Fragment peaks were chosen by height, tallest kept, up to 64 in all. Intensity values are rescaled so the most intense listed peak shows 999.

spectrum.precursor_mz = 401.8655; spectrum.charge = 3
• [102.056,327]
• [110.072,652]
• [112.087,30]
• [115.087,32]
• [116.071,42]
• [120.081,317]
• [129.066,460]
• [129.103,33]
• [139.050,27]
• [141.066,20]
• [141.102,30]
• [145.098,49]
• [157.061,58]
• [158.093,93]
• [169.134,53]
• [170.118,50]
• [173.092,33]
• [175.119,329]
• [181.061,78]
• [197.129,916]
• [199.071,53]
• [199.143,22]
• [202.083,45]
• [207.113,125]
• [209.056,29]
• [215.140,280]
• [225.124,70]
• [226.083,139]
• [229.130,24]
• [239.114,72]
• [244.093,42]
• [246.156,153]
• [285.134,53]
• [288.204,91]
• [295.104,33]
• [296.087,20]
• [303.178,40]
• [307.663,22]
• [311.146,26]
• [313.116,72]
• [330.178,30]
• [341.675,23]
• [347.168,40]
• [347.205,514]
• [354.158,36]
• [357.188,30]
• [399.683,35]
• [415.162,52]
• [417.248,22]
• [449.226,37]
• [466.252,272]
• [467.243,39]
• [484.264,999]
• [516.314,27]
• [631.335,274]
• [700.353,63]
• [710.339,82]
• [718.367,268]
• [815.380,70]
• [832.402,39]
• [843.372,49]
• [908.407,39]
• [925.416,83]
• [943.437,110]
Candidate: EIENSFHTAR
Certainty: 99%
Chemical formula: C51H78N16O18
Calculated monoisotopic mass: 1202.5680 Da
Precursor mass error: +5.5 ppm
Matched intensity: 65%
Bonds covered: 7 of 9
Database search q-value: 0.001
Neutral mass: 1202.575 Da
Labelled peaks: 175.119: y1, 246.156: y2, 347.205: y3, 484.264: y4, 631.335: y5, 718.367: y6, 832.402: y7, 158.093: y1-NH3, 229.130: y2-NH3, 330.178: y3-NH3, 466.252: y4-H2O, 467.243: y4-NH3, 700.353: y6-H2O, 815.380: y7-NH3, 943.437: y8-H2O, 225.124: b2-H2O, 102.056: a1, 215.140: a2, 145.098: TA-CO internal, 173.092: TA internal, 202.083: NS internal, 226.083: EN-H2O internal, 239.114: HT internal, 244.093: EN internal, 285.134: FH internal, 110.072: immonium H, 112.087: immonium R-NH3, 120.081: immonium F

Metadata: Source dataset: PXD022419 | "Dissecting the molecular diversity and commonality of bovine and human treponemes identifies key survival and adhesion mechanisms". Enzymatic digestion was performed using trypsin. Recorded on Q Exactive.